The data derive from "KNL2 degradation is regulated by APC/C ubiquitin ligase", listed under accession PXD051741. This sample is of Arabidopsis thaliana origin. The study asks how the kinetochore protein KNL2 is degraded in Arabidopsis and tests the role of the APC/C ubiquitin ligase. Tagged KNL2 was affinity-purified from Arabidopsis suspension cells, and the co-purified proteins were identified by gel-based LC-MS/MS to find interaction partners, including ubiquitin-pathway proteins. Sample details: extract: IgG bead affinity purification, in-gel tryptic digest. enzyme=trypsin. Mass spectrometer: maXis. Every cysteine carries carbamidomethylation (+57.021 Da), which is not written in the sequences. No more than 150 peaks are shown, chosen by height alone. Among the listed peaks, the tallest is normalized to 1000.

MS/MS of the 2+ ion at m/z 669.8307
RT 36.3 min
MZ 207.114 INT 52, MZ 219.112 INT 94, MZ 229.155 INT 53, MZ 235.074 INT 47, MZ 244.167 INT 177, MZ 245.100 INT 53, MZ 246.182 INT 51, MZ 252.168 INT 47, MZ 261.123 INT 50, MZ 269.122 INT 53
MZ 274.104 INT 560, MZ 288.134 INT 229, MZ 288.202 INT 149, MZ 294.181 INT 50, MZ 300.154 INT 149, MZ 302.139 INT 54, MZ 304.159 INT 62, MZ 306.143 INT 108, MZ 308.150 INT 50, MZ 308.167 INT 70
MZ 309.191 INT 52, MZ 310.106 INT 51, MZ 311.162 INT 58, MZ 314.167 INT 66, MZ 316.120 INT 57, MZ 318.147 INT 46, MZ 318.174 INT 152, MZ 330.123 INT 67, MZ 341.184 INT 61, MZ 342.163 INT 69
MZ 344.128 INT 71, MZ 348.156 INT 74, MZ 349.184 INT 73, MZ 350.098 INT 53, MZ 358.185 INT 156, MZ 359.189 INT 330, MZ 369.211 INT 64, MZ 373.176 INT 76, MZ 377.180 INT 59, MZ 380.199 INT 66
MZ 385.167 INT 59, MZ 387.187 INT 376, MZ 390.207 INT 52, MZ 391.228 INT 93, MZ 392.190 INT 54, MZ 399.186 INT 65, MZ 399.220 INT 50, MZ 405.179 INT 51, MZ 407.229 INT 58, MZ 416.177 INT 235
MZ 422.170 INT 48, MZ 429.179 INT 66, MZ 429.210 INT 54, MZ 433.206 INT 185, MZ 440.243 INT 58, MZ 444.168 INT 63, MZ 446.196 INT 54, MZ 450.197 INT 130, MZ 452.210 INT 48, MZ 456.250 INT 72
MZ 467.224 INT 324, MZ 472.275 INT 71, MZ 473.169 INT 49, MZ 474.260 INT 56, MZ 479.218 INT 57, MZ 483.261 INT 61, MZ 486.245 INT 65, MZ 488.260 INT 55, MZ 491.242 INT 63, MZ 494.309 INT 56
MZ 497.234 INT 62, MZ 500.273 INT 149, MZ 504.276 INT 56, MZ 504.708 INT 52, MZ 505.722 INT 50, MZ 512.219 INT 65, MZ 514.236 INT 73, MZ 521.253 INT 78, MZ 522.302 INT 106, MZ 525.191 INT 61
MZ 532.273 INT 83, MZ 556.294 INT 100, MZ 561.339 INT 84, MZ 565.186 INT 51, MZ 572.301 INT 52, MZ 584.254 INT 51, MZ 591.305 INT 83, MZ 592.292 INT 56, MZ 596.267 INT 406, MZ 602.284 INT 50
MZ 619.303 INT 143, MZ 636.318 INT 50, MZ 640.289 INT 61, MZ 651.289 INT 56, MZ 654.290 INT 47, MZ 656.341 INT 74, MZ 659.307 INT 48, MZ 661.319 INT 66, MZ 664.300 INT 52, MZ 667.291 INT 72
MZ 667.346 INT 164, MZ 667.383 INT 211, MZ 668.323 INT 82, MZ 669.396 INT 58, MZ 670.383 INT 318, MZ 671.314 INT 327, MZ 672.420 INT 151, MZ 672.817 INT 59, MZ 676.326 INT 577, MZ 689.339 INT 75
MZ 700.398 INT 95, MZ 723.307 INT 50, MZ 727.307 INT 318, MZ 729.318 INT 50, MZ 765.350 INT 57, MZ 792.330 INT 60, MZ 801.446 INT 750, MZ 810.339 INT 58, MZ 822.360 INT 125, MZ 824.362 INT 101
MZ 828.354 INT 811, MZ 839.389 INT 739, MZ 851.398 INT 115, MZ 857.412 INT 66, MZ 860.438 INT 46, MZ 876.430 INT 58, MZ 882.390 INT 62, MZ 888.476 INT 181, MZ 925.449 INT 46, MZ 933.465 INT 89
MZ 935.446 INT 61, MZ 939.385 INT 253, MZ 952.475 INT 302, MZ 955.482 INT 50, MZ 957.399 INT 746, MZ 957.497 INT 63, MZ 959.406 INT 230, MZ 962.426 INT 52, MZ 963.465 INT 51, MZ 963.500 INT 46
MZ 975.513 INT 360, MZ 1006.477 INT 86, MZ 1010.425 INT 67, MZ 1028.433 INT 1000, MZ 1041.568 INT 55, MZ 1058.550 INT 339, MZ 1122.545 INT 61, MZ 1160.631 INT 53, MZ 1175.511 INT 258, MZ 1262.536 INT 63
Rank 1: SDALLYGSVDNGK
Estimated confidence: near certain, 99%
Mods: none; Formula: C57H91N15O22; Calculated mass: 1337.6463 Da; Mass error: +0.4 ppm; Backbone bonds with an ion: 8 of 12; Observed mass: 1337.647 Da
Identified fragments:
| m/z | ion |
|---|---|
| 274.104 | b3 |
| 300.154 | int DAL |
| 318.174 | y3 |
| 387.187 | b4 |
| 416.177 | y4-NH3 |
| 433.206 | y4 |
| 472.275 | a5 |
| 500.273 | b5 |
| 532.273 | y5 |
| 602.284 | y6-NH3 |
| 619.303 | y6 |
| 659.307 | y7-NH3 |
| 661.319 | p-NH3++ |
| 676.326 | y7 |
| 822.360 | y8-NH3 |
| 839.389 | y8 |
| 935.446 | y9-NH3 |
| 952.475 | y9 |
| 1175.511 | b12-NH3 |